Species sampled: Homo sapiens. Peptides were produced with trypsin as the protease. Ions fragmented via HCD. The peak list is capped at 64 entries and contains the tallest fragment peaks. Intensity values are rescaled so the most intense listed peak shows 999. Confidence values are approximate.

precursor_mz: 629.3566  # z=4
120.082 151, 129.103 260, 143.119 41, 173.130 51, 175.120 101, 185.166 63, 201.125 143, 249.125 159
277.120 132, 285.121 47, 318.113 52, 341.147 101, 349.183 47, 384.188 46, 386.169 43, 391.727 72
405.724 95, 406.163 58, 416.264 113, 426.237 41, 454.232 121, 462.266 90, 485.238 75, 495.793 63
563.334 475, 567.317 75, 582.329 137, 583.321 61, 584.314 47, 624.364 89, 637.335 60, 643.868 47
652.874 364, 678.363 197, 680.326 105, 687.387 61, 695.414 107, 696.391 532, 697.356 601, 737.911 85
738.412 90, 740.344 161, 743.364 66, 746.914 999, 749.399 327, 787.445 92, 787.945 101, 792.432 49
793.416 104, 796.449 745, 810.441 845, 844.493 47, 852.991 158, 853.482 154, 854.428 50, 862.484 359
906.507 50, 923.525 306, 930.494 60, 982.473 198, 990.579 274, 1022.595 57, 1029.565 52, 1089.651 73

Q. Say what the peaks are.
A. 175.120 [y1+] | 416.264 [y4+] | 563.334 [y5+] | 678.363 [y6+] | 749.399 [y7+] | 862.484 [y8+] | 990.579 [y9+] | 495.793 [y9++] | 1089.651 [y10+] | 624.364 [y12++] | 652.874 [y13++] | 696.391 [y14++] | 746.914 [y15++] | 796.449 [y16++] | 852.991 [y17++] | 697.356 [b6+] | 349.183 [b6++] | 810.441 [b7+] | 405.724 [b7++] | 923.525 [b8+] | 462.266 [b8++] | 1022.595 [b9+] | 643.868 [y13-H2O++] | 687.387 [y14-H2O++] | 737.911 [y15-H2O++] | 787.445 [y16-H2O++] | 680.326 [b6-NH3+] | 792.432 [b7-H2O+] | 793.416 [b7-NH3+] | 906.507 [b8-NH3+] | 201.125 [a2+] | 341.147 [int. PEN] | 454.232 [int. PENI] | 567.317 [int. PENIL] | 120.082 [immonium F] | 738.412 [y15-H2O++ isotope] | 787.945 [y16-H2O++ isotope]

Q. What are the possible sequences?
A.
1. DLKPENILVTSGGTVKLADFGLAR	very high

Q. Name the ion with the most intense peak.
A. m/z 746.914 corresponds to y15++, i.e. the last 15 residues (TSGGTVKLADFGLAR), charge 2+.

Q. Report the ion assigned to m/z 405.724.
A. m/z 405.724 corresponds to b7++, i.e. the first 7 residues (DLKPENI), charge 2+.